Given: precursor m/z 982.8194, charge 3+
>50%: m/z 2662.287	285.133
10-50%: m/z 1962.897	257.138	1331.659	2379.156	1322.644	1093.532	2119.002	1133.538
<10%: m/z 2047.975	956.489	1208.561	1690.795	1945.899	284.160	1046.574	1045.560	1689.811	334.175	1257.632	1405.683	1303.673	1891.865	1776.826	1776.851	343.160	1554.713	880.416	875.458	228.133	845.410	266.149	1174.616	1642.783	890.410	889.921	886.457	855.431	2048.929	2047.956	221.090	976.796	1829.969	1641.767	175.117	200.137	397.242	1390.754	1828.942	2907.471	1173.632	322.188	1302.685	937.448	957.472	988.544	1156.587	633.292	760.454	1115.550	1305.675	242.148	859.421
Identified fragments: 175.117 (y1 +R), 322.188 (y2 +F), 855.431 (y6), 1093.532 (y8 +HT), 1208.561 (y9 +D), 1689.811 (y14), 845.410 (y14++), 1776.851 (y15 +S), 1891.865 (y16 +D), 2047.975 (y18 +GV), 2119.002 (y19 +A), 1133.538 (y20++ +F), 2379.156 (y21 +I), 2662.287 (y24 +PSV), 1331.659 (y24++), 285.133 (b2 +HF), 956.489 (b9), 1257.632 (b12 +VDS), 880.416 (y15-NH3++), 937.448 (y16-H2O++), 1322.644 (y24-H2O++), 257.138 (a2), 976.796 (p-H2O+++), 228.133 (int. AGV), 266.149 (int. PSV-H2O), 284.160 (int. PSV), 343.160 (int. AGVD), 397.242 (int. PSVI)
Assignment: HFPSVIFAGVDSPGDVLDHTYQELFR
Assignment confidence: high
Not ruled out: none found
Mods: none
Formula: C136H196N34O40
Precursor error: +0.5 ppm
Bond coverage: 14 of 25
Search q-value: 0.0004
Species: Homo sapiens

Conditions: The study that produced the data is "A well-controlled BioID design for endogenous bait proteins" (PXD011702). Sample origin: Homo sapiens. Experimental condition: strain: HCT116; material: cells; treatment: doxorubicin and biotin; dose: doxorubicin 1 µM; biotin 50 µM; time: 24 h; medium: McCoy's 5A with dialyzed FBS; extract: streptavidin enrichment of biotinylated proteins. The proteins underwent trypsin digestion. Spectra were acquired on Q Exactive. Note that fragments of known charge are reported as if singly charged.